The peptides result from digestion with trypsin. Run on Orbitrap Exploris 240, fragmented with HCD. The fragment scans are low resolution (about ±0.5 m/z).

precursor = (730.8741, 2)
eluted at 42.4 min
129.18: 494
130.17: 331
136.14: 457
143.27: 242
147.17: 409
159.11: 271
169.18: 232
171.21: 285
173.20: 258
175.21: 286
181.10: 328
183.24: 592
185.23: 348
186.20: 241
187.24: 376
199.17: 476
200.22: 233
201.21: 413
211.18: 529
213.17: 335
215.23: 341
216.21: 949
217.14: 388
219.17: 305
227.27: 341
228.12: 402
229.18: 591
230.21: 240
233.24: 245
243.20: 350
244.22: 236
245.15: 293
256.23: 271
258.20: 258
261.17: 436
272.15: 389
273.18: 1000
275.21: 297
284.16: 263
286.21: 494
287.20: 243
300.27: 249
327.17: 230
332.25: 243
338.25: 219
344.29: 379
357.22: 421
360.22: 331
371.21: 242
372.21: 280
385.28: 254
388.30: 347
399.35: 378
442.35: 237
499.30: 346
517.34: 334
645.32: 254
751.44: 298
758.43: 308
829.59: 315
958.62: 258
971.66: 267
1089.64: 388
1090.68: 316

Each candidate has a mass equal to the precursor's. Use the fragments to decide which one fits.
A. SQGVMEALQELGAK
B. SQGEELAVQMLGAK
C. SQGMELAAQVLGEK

SQGVMEALQELGAK, choice A. For the b and y ions, the match counts are 12 for A, 5 for B and 3 for C.

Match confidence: confident
What each peak is:
y1-18	129.18
y1	147.17
b2	216.21
a3	245.15
b3-17	256.23
y3-17	258.20
b3	273.18
y3	275.21
b4	372.21
y4	388.30
y5	517.34
y6	645.32
y7	758.43
y8	829.59
y9	958.62
y10	1089.64
y10 isotope	1090.68